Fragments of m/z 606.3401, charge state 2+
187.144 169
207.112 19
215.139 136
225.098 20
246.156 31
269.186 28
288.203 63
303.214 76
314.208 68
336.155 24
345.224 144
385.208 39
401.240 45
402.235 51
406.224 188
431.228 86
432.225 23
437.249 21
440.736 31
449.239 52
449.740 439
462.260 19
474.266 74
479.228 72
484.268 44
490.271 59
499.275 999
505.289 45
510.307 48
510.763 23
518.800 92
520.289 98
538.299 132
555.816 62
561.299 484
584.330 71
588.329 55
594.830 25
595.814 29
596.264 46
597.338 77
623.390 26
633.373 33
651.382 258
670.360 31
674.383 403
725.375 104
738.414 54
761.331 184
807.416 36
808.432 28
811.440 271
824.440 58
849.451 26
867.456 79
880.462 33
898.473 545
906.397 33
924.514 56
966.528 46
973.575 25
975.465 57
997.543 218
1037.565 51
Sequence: TLVSHLSQ[Deamidated]VAR, 99%
Modifications: deamidation on Q8
Formula: C52H90N16O17
Calculated monoisotopic mass: 1210.6670 Da
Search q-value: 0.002
Observed mass: 1210.666 Da
Order not fixed by the main ion series: none
Peak assignments: y9^2+ 499.275; y8 898.473; y5 561.299; y8^2+ 449.740; y6 674.383; y7 811.440; b6 651.382; y9 997.543; y7^2+ 406.224; a2 187.144; y3 345.224; b2 215.139; b5 538.299; b5-H2O 520.289; b8 867.456; precursor-H2O^2+ 597.338; y4 474.266; b3 314.208; y10^2+ 555.816; y9-H2O^2+ 490.271; b7 738.414; b10 1037.565; a5 510.307; b9 966.528; b4 401.240; y8-H2O 880.462; b6-H2O 633.373; y2 246.156; y8-H2O^2+ 440.736; b8-H2O 849.451; a6 623.390; int. LVSH 437.249; int. SH 225.098

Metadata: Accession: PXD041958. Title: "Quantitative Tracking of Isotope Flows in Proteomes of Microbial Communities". Experimental condition: organism: acid mine drainage microbial community; material: biofilm; time: time point 0; setting: laboratory bioreactor, 40 °C, aerobic. The peptides come from proteins digested with trypsin. The mass spectrometer used was LTQ Orbitrap Velos, with CID as the fragmentation method.